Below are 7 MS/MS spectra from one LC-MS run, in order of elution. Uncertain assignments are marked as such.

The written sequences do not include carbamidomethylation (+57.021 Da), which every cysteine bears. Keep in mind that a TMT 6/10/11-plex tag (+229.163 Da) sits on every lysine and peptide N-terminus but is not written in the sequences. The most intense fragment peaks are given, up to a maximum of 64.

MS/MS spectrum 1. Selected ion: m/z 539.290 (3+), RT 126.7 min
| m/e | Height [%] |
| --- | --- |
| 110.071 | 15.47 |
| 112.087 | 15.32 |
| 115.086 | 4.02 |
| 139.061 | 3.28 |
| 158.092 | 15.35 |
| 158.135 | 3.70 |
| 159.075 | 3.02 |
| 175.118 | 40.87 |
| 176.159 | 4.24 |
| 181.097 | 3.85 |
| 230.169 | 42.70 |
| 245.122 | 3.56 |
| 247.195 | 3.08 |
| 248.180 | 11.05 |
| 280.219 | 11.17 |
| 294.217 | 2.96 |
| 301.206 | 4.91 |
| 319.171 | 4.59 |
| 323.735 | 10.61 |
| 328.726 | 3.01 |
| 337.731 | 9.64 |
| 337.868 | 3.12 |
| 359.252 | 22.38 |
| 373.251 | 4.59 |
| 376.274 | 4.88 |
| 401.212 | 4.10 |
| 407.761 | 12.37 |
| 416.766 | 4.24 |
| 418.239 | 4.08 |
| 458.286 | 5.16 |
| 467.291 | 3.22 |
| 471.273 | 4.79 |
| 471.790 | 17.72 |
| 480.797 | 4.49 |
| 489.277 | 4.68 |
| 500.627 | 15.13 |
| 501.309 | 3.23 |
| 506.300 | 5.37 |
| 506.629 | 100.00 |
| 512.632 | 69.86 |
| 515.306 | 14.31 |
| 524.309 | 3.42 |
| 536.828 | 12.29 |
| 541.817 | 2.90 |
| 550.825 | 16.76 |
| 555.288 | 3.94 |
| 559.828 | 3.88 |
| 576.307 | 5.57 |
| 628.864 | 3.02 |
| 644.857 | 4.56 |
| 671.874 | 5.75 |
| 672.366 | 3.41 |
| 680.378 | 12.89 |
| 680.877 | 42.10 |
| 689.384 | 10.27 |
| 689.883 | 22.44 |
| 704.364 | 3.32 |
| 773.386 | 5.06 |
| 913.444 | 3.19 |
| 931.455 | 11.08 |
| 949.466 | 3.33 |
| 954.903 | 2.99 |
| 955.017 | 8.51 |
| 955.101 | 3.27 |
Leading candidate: KSAS(ph)QSAVGSR [near certain, 98%]
Theoretical neutral mass: 1614.8496 Da; Protein match: PF6 protein (CHLRE_10g434400v5, Q9ATK5)
Labelled peaks:
mz,ion
506.629,precursor-H3PO4³⁺
230.169,cleaved tag
175.118,y(1)
471.790,b(5)-H3PO4²⁺
550.825,b(7)-H3PO4²⁺
158.092,y(1)-NH3
112.087,immonium R-NH3
515.306,b(6)-H3PO4²⁺
407.761,b(4)-H3PO4²⁺
931.455,y(10)-H3PO4
337.731,b(2)²⁺
576.307,y(6)
773.386,y(8)-H3PO4
489.277,y(5)
319.171,y(3)
373.251,b(3)²⁺
401.212,y(4)-NH3
418.239,y(4)
555.288,b(6)-H2O²⁺
245.122,y(2)-NH3
704.364,y(7)
159.075,internal SA
628.864,b(9)-H3PO4²⁺
328.726,b(2)-H2O²⁺
294.217,b(1)²⁺

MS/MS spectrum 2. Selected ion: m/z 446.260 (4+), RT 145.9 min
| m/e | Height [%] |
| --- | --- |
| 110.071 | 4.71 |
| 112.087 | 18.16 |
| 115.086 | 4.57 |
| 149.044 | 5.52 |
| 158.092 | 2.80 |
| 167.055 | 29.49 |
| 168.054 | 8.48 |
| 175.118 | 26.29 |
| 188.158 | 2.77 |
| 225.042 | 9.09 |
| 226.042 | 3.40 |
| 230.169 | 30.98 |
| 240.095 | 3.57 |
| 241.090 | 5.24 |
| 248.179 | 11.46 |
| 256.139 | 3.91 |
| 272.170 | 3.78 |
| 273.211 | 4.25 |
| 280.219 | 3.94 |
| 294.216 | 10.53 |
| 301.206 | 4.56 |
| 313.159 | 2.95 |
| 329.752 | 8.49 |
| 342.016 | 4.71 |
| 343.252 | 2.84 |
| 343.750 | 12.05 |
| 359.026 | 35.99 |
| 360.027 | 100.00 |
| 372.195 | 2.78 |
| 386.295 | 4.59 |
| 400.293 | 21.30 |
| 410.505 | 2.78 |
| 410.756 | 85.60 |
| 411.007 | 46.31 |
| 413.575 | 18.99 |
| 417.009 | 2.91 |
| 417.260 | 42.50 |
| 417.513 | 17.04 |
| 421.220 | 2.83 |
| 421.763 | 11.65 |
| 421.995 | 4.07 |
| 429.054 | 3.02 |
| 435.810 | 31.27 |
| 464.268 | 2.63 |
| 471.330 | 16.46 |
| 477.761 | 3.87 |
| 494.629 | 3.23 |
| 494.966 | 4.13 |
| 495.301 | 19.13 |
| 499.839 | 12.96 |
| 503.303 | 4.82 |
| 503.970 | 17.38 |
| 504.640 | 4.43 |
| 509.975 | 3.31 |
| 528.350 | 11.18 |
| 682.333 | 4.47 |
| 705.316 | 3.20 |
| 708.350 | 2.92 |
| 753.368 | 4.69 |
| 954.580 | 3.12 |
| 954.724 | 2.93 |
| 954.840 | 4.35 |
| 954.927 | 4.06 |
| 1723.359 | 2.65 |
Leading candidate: KVLAAGGTS(ph)QRR [likely, 70%]; alternatively KVLAAGGT(ph)SQRR [long shot, 30%]
The doubt is over which residue is modified.
Protein match: Uncharacterized protein (CHLRE_03g174800v5, A0A2K3DXC2)
Labelled peaks (top candidate):
mz,ion
435.810,b(4)²⁺
230.169,cleaved tag
175.118,y(1)
400.293,b(3)²⁺
112.087,immonium R-NH3
471.330,b(5)²⁺
499.839,b(6)²⁺
343.750,b(2)²⁺
421.763,precursor-H3PO4⁴⁺
528.350,b(7)²⁺
294.216,b(1)²⁺
158.092,y(1)-NH3
372.195,y(7)-H3PO4²⁺

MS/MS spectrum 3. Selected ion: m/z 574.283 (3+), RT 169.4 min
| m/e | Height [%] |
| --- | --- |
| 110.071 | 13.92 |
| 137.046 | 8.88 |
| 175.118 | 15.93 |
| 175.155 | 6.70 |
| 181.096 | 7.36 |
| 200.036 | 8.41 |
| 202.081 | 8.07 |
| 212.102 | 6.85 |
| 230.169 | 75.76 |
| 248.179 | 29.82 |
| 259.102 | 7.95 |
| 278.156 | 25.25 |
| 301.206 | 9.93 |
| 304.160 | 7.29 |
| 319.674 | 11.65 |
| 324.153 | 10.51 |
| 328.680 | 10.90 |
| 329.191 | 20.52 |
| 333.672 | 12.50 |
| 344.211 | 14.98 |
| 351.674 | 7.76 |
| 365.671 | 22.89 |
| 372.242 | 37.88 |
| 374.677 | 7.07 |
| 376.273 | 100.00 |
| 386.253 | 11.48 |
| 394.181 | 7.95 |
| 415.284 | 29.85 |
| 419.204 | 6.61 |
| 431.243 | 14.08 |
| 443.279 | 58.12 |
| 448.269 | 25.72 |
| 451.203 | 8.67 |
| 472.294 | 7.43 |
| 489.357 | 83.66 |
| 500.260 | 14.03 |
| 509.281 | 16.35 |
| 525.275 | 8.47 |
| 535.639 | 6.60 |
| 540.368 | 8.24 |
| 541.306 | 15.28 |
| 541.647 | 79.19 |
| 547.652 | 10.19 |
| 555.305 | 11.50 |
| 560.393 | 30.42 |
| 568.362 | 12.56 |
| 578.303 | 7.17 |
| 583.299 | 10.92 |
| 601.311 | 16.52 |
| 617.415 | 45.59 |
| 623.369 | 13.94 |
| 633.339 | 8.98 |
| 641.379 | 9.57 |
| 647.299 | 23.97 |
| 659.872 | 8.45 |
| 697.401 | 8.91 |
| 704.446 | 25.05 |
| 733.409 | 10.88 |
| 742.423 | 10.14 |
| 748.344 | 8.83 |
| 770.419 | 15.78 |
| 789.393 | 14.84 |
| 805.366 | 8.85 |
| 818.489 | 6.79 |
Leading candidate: SGGS(ph)M(ox)TGNSGALK [very likely, 95%]
Theoretical neutral mass: 1719.8268 Da; Protein match: Uncharacterized protein (CHLRE_06g291850v5, A0A2K3DQB9)
Labelled peaks:
mz,ion
376.273,y(1)
489.357,y(2)
230.169,cleaved tag
617.415,y(4)
560.393,y(3)
704.446,y(5)
647.299,b(5)-H3PO4
344.211,y(5)-NH3²⁺
431.243,b(3)
500.260,b(4)-H3PO4
805.366,b(7)-H3PO4
748.344,b(6)-H3PO4
259.102,internal GNS
818.489,y(6)

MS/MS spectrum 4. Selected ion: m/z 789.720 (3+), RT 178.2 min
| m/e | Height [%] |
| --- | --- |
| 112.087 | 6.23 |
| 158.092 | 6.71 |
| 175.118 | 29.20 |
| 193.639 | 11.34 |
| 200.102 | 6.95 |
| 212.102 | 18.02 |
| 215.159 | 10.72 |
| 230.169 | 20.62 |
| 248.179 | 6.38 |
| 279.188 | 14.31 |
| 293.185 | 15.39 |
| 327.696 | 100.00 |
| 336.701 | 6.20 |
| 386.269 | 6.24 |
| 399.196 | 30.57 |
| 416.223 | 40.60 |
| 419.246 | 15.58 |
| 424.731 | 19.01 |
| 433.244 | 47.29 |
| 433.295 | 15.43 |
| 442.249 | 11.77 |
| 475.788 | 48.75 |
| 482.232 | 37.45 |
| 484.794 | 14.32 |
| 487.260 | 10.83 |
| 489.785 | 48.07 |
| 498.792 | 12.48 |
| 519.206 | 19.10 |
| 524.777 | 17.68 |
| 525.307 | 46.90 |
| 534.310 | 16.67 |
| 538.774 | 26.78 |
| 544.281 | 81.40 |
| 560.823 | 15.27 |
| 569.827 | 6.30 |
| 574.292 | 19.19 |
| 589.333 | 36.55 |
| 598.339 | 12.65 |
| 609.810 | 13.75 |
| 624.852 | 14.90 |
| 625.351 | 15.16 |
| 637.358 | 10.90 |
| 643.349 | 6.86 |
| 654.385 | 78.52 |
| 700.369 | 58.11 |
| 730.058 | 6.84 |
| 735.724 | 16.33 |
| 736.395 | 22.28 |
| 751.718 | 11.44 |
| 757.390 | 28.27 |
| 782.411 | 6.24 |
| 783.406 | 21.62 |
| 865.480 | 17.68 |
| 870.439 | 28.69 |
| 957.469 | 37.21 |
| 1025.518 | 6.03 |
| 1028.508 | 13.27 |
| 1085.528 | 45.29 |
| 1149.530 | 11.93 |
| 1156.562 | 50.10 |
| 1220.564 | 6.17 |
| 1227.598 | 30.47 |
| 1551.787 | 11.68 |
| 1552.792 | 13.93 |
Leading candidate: RAQS(ph)PNLAAGASSM(ox)GVGAPSGR [near certain, 99%]
Theoretical neutral mass: 2366.1365 Da; Protein match: Uncharacterized protein (CHLRE_10g439750v5, A0A2K3DAE9)
Labelled peaks:
mz,ion
327.696,b(4)-H3PO4²⁺
544.281,y(6)
654.385,b(4)-H3PO4
700.369,y(8)
1156.562,y(14)-CH4SO
489.785,b(7)-H3PO4²⁺
433.244,b(6)-H3PO4²⁺
525.307,b(8)-H3PO4²⁺
1085.528,y(13)-CH4SO
416.223,y(4)
482.232,b(6)²⁺
957.469,y(11)-CH4SO
589.333,b(10)-H3PO4²⁺
399.196,y(4)-NH3
1227.598,y(15)-CH4SO
175.118,y(1)
870.439,y(10)-CH4SO
538.774,b(7)²⁺
783.406,y(9)-CH4SO
230.169,cleaved tag
574.292,b(8)²⁺
212.102,internal PN
865.480,b(6)-H3PO4
293.185,b(3)²⁺
560.823,b(9)-H3PO4²⁺
625.351,b(11)-H3PO4²⁺+i
624.852,b(11)-H3PO4²⁺
1552.792,y(18)-CH4SO+i
609.810,b(9)²⁺
1028.508,y(12)-CH4SO
1149.530,y(13)
1551.787,y(18)-CH4SO
193.639,b(1)²⁺
487.260,y(5)
200.102,y(4)-NH3²⁺
643.349,y(7)
158.092,y(1)-NH3
386.269,b(1)
112.087,immonium R-NH3
1220.564,y(14)

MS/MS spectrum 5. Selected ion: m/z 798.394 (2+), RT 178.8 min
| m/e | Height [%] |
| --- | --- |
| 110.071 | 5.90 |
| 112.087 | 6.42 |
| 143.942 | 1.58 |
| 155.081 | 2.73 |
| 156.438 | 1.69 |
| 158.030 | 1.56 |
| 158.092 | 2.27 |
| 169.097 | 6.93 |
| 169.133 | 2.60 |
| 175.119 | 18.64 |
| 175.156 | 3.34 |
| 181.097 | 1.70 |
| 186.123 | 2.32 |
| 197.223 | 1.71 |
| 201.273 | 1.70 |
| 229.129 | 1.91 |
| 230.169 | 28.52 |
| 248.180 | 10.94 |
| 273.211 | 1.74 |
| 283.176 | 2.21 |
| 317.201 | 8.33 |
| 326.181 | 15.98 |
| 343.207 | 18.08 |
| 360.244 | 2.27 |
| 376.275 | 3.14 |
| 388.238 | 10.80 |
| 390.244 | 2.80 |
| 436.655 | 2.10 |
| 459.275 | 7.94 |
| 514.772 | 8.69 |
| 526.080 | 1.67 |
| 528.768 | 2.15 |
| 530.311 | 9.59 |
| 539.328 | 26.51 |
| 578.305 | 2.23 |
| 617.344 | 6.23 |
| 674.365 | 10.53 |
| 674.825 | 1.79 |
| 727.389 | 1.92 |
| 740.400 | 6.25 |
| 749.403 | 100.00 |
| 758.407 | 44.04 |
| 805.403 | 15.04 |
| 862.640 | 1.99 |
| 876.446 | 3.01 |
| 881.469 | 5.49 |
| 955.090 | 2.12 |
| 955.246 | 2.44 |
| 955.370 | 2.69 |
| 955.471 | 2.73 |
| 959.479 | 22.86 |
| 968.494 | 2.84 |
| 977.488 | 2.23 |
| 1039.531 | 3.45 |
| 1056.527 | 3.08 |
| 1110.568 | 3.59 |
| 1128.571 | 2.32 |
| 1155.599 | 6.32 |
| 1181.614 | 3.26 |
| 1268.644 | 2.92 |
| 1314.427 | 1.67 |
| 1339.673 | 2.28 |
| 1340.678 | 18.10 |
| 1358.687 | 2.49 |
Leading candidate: SAAASGMAT(ph)PVPAR [near certain, 99%]
Theoretical neutral mass: 1594.7741 Da; Protein match: Cyclic nucleotide-binding domain-containing protein (CHLRE_16g674550v5, A0A2K3CVH6)
Labelled peaks:
mz,ion
749.403,precursor-H3PO4²⁺
230.169,cleaved tag
539.328,y(5)
959.479,b(9)-H3PO4
175.119,y(1)
343.207,y(3)
326.181,y(3)-NH3
805.403,b(7)
388.238,b(2)
674.365,b(6)
530.311,b(4)
317.201,b(1)
459.275,b(3)
169.097,internal PA
112.087,immonium R-NH3
1155.599,b(11)-H3PO4
617.344,b(5)
881.469,y(9)-H3PO4
1110.568,y(12)-H3PO4
1039.531,y(11)-H3PO4
1181.614,y(13)-H3PO4
1056.527,b(10)-H3PO4
876.446,b(8)
968.494,y(10)-H3PO4
158.092,y(1)-NH3
360.244,a(2)
229.129,y(2)-NH3

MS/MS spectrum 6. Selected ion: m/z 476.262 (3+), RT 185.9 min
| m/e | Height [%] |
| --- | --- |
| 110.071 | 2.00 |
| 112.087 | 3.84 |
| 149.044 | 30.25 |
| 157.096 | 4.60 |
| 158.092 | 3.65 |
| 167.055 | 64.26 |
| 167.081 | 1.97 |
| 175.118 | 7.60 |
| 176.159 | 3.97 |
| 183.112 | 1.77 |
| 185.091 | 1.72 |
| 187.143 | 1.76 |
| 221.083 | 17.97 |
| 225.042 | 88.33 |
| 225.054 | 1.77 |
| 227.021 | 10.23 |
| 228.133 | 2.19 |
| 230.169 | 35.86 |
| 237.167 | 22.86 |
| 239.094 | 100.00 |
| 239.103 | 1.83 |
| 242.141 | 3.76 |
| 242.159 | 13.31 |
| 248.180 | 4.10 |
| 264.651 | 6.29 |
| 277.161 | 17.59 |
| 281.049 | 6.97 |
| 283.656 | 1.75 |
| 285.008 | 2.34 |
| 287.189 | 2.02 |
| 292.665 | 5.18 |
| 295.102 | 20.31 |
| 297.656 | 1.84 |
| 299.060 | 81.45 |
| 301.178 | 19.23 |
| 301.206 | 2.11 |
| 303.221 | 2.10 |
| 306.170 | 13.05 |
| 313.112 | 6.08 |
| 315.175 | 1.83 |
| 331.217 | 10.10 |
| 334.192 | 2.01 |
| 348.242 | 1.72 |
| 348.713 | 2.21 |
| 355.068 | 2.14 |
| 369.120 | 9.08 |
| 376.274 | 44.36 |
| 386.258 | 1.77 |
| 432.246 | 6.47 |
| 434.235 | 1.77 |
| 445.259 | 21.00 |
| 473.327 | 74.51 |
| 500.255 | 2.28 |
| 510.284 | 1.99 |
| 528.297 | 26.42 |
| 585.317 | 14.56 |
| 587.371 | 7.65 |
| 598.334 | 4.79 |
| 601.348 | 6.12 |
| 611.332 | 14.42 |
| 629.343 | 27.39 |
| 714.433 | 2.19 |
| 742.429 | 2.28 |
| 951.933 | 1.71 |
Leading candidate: TNT(ph)TLNPK [very likely, 95%]; alternatively TNTT(ph)LNPK [long shot, 5%]
The doubt is over which residue is modified.
Theoretical neutral mass: 1425.7634 Da; Protein match: RIB72 protein (CHLRE_02g091700v5, Q8LKK4)
Labelled peaks (top candidate):
mz,ion
473.327,y(2)
376.274,y(1)
230.169,cleaved tag
629.343,b(4)-H3PO4
528.297,b(3)-H3PO4
237.167,y(2)²⁺
445.259,b(2)
331.217,b(1)
587.371,y(3)
742.429,b(5)-H3PO4
303.221,a(1)

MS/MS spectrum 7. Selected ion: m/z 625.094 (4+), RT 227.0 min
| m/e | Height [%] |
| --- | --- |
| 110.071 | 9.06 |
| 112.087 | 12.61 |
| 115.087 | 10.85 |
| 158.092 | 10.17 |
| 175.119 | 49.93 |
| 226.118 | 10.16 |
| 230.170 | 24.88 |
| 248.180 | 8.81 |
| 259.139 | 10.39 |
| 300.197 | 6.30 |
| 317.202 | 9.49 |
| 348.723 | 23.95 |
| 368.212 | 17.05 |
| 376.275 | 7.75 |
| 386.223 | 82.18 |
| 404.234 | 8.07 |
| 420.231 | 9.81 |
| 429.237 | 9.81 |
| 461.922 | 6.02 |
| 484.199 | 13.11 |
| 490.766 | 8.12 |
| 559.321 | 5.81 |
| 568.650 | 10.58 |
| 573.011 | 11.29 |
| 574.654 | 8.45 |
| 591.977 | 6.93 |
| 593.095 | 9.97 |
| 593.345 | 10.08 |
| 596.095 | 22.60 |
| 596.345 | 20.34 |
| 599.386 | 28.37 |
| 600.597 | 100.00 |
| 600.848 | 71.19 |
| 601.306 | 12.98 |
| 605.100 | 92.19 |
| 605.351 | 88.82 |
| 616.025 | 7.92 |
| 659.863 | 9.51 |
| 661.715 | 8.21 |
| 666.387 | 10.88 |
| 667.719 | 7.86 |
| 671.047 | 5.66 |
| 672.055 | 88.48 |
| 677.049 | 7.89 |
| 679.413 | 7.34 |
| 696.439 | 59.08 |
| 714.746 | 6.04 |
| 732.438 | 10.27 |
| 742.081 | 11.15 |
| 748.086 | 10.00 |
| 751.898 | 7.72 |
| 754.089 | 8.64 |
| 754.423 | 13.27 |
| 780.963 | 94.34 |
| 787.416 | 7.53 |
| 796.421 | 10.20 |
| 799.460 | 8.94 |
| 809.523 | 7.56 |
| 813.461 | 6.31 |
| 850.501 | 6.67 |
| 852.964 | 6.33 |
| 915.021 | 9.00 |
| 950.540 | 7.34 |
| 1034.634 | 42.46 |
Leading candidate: SS(ph)PAERPSVSRPGALPPILTR [near certain, 98%]
Theoretical neutral mass: 2496.3417 Da; Protein match: Uncharacterized protein (CHLRE_12g486208v5, A0A2K3D2E8)
Labelled peaks:
mz,ion
600.597,precursor-H3PO4⁴⁺
780.963,y(15)²⁺
672.055,y(19)³⁺
386.223,b(2)-H3PO4
600.848,precursor-H3PO4⁴⁺+i
696.439,y(6)
175.119,y(1)
1034.634,y(10)
599.386,y(5)
230.170,cleaved tag
348.723,y(6)²⁺
484.199,b(2)
601.306,b(15)³⁺
112.087,immonium R-NH3
573.011,y(16)³⁺
259.139,y(2)-NH3
732.438,y(14)²⁺
158.092,y(1)-NH3
226.118,internal PGA
420.231,b(6)-H3PO4²⁺
317.202,b(1)
915.021,y(17)-NH3²⁺
616.025,y(17)³⁺
809.523,y(7)
679.413,y(6)-NH3
950.540,y(18)-NH3²⁺
850.501,y(16)-NH3²⁺
300.197,y(5)²⁺

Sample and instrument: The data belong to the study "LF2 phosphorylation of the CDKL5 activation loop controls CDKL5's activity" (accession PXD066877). Material from Chlamydomonas reinhardtii was analysed. Conditions of this sample: method: TMT 6-plex, Q Exactive Plus. Digestion of the proteins employed trypsin. MS/MS fragmentation: HCD.